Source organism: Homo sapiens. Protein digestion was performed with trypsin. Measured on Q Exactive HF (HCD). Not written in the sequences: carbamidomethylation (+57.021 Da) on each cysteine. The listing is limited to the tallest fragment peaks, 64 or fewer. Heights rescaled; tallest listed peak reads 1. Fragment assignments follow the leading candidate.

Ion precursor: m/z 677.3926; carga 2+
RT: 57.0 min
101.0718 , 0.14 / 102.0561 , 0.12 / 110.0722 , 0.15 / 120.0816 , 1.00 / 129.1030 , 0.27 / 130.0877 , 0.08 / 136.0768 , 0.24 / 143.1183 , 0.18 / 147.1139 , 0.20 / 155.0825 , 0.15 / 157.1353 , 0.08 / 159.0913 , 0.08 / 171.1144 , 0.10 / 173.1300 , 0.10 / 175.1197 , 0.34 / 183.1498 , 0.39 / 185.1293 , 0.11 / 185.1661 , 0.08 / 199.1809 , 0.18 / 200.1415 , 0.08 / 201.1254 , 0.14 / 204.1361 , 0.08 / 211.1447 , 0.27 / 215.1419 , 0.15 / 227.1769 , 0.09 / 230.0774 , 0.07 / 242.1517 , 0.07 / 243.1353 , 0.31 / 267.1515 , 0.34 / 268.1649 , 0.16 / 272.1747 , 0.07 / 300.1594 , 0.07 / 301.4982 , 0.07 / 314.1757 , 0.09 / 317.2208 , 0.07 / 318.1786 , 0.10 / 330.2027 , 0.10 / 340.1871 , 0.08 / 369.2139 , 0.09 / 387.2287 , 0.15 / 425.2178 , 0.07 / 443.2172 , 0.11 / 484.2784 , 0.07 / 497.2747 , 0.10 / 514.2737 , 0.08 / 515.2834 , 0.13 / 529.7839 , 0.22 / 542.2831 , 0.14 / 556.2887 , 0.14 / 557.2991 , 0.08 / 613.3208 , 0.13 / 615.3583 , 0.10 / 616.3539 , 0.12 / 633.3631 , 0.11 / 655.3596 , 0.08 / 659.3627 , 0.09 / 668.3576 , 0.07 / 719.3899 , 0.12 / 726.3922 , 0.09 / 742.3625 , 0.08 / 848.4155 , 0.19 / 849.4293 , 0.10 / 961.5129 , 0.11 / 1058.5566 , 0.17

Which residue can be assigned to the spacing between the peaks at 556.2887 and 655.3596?
Measured gap 99.0709 versus residue mass 99.0684: a match to valine (V).

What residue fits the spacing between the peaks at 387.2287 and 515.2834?
They sit 128.0547 apart, and that matches glutamine (Q) (residue mass 128.0586).

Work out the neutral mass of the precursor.
1352.771 Da, i.e. (m/z − 1.00728) × 2.

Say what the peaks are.
y3 +PLT = 330.2027; y4 +G = 387.2287; y5 +Q = 515.2834; b2 +IE = 243.1353; b5 +IEA = 556.2887; b6 +V = 655.3596; b7 +A = 726.3922; y1-H2O = 102.0561; y4-H2O = 369.2139; y5-H2O = 497.2747; a2 = 215.1419; immonium Q = 101.0718

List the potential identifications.
IEIEAVAIQGPLT (prob. 0.99)